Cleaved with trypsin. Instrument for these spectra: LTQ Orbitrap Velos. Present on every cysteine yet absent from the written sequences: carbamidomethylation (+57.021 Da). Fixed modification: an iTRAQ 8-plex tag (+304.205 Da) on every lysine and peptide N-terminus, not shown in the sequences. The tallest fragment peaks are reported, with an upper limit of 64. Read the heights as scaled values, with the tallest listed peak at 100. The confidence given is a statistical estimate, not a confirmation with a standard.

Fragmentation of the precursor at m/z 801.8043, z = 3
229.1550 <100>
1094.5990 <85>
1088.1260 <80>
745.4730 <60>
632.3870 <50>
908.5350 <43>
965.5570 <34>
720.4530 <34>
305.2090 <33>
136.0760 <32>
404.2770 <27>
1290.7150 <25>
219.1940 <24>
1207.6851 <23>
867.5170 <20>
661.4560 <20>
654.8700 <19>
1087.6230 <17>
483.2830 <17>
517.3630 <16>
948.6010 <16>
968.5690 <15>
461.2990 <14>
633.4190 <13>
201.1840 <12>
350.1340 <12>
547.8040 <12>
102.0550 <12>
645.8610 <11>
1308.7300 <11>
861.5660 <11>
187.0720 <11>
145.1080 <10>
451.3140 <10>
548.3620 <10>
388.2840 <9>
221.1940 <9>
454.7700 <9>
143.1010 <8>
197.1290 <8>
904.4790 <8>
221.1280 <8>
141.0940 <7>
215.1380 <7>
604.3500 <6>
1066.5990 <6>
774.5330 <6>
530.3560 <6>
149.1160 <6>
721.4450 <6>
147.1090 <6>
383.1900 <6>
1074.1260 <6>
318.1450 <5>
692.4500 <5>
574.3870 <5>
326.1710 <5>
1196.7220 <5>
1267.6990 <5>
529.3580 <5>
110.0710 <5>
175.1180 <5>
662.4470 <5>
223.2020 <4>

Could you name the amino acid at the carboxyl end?
Leucine or isoleucine, written L/I.

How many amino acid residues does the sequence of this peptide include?
16 amino acid residues.

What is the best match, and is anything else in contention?
VLDIYGELTFSSLKPL 0.99

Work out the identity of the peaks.
102.0550	imm E
136.0760	imm Y
187.0720	internal GE
197.1290	internal LT-H2O
215.1380	internal LT
229.1550	y2
305.2090	whole tag
350.1340	internal YGE
404.2770	b1
517.3630	b2
530.3560	internal KP
632.3870	b3
633.4190	internal SLK
661.4560	y3
720.4530	internal SSLK
745.4730	b4
774.5330	y4
861.5660	y5
908.5350	b5
948.6010	y6
965.5570	b6
1066.5990	a7
1088.1260	b14^2
1094.5990	b7
1196.7220	y8
1207.6851	b8
1290.7150	b9-H2O
1308.7300	b9

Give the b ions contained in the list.
b1, b2, b3, b4, b5, b6, b7, b8, b9 and b14.

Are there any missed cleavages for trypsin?
Missed cleavages: none.